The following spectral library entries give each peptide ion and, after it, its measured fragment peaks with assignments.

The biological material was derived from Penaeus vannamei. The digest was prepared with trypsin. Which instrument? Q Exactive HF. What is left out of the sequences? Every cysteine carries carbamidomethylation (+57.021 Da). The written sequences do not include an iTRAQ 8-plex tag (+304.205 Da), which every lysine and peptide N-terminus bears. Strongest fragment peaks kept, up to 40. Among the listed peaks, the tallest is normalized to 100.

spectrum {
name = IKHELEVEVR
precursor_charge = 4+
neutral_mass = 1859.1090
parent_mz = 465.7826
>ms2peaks
102.055:11 imm E
110.071:88 imm H
136.076:17
141.093:11
143.101:15
145.099:22
153.108:32
156.077:8
158.081:19
159.104:10
160.088:24
163.098:11
163.111:12
175.119:33 y1
186.139:13
188.147:16
201.182:19
203.184:21
219.193:17
221.194:21
253.079:21
274.187:36 y2
305.209:28 cleaved tag
320.556:16
323.217:9
329.888:20 b3+++
362.026:9
372.903:40 b4+++
411.804:10
418.294:22 b1
425.299:13
425.799:100 b2++
451.316:25
453.611:14 b6+++
461.292:11
494.332:13 b3++
502.298:19 y4
631.338:24 y5
744.424:29 y6
873.467:18 y7
}
Posterior probability: 99%

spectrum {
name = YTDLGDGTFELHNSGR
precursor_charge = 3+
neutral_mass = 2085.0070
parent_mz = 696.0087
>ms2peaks
110.072:100 imm H
136.076:35 imm Y
139.087:12
141.093:26
143.101:11
145.099:17
147.110:24
149.117:12
156.077:61
159.091:14
159.104:12
163.111:11
175.119:24 y1
201.182:33
203.184:28
205.190:12
219.193:34
221.194:25
223.201:10
253.078:19
285.640:23 y5++
305.208:27
323.218:24
418.292:35
433.214:33 y4
451.315:31
468.271:26 b1
480.238:10 y8++
533.317:11
570.273:47 y5
683.359:30 y6
684.346:62 b3
710.400:13
797.430:11 b4
812.399:25 y7
854.459:10 b5
959.468:21 y8
969.473:15 b6
1026.496:10 b7
1109.535:10 b8-H2O
}
Posterior probability: 99%